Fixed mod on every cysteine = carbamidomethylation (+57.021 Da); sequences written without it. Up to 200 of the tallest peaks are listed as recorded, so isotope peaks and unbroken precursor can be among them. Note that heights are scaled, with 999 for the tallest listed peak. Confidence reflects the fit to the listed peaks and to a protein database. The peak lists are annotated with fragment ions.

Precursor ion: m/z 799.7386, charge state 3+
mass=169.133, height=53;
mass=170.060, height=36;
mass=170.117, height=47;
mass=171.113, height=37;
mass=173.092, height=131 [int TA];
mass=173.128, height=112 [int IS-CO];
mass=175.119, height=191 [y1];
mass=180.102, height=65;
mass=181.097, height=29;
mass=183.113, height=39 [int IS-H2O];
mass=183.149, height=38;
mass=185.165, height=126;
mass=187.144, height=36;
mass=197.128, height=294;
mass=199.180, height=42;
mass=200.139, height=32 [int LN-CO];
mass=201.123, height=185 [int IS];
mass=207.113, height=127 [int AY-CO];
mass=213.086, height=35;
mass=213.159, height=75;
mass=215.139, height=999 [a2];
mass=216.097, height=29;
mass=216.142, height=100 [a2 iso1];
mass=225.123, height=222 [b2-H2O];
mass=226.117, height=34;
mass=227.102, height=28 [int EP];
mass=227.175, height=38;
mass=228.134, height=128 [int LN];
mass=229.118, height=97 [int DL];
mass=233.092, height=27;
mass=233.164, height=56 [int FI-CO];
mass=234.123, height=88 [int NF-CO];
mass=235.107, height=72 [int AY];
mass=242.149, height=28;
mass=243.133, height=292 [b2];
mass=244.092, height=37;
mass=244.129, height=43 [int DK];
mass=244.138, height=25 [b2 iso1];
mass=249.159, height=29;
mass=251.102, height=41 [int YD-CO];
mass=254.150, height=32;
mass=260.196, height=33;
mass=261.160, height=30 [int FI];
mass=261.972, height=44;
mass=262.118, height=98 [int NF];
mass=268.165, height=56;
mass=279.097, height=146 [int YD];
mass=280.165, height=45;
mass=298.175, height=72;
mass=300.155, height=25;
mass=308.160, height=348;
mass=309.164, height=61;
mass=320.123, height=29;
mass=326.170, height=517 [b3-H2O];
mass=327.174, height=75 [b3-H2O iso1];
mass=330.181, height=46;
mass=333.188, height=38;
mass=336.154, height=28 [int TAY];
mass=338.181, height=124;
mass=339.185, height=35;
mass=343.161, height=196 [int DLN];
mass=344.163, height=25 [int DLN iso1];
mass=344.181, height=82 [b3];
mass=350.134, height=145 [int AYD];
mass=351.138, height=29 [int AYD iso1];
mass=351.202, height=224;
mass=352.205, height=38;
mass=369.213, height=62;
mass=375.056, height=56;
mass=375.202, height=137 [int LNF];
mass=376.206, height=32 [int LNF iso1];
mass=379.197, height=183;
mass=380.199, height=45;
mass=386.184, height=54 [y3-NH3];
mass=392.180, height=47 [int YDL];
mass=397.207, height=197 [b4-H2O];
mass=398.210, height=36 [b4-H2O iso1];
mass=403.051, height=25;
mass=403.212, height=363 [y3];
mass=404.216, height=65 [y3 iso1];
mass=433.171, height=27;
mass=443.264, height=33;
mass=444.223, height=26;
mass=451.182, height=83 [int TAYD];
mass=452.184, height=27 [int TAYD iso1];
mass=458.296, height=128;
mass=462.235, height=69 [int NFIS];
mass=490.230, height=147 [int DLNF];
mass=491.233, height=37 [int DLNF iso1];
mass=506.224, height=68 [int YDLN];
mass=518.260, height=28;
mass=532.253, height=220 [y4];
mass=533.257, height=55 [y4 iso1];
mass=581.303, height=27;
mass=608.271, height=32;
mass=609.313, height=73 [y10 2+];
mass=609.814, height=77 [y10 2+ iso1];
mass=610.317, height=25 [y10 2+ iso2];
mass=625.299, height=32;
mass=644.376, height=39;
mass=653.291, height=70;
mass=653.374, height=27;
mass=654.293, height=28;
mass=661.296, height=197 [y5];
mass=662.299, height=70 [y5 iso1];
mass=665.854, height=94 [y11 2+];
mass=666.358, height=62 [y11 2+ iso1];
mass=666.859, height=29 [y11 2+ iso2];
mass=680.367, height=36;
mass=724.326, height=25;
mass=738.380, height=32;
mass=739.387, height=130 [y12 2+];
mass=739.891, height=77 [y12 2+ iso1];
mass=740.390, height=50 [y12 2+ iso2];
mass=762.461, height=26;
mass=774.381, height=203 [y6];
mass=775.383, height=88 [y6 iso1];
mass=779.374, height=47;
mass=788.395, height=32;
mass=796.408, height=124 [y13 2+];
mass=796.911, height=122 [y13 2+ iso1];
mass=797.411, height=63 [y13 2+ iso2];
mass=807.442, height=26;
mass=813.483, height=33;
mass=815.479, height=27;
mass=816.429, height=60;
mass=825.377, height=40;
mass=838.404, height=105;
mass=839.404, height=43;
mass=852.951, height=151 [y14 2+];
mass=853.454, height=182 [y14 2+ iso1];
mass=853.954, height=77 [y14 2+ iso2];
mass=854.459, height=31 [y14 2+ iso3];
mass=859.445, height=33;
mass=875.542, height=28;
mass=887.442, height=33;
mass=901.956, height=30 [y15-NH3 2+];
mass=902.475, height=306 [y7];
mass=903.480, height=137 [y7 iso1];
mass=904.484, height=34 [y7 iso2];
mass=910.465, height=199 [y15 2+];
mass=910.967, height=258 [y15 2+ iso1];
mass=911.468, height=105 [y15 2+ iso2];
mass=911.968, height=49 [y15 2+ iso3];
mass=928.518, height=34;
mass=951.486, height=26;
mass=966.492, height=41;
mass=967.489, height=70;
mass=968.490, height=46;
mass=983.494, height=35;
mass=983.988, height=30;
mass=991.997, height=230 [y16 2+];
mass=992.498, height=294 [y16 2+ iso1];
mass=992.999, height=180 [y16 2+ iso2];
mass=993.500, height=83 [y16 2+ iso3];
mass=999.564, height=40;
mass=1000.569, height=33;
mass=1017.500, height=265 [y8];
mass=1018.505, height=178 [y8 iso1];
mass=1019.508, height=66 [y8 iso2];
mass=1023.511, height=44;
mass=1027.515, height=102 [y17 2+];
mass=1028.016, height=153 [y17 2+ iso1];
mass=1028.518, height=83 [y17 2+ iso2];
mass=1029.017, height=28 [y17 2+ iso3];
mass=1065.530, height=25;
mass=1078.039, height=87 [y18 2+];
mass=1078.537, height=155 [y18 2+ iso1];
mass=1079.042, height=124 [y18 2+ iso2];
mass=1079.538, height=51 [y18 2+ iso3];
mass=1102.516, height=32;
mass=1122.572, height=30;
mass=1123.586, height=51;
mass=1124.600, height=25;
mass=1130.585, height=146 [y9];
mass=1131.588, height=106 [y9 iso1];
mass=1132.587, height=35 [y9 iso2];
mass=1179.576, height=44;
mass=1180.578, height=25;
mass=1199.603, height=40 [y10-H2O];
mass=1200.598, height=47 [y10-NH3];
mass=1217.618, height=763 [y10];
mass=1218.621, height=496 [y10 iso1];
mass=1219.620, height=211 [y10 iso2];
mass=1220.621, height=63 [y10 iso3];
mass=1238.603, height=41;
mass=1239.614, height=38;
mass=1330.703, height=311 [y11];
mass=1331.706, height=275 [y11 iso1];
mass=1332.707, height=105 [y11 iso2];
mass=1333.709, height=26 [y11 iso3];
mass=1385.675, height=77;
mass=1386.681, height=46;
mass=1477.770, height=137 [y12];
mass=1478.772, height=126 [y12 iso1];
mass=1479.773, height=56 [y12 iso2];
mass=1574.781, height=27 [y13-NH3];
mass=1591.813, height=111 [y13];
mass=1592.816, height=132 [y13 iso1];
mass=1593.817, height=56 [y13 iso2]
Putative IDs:
- ELTAYDLNFISIDKLEEPMR (99%)
Modified residues: none; Chemical formula: C107H169N25O35S; Precursor error: +0.3 ppm; Cleavages seen: 17 of 19; Species: Acetivibrio thermocellus

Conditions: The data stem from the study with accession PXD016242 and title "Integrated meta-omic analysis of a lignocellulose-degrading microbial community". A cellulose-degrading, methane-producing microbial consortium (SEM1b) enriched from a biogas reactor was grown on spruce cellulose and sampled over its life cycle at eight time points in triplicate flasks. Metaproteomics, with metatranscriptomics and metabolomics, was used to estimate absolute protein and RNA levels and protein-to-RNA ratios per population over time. Proteins were subjected to digestion with trypsin. The instrument was Q Exactive, and the fragmentation method was HCD.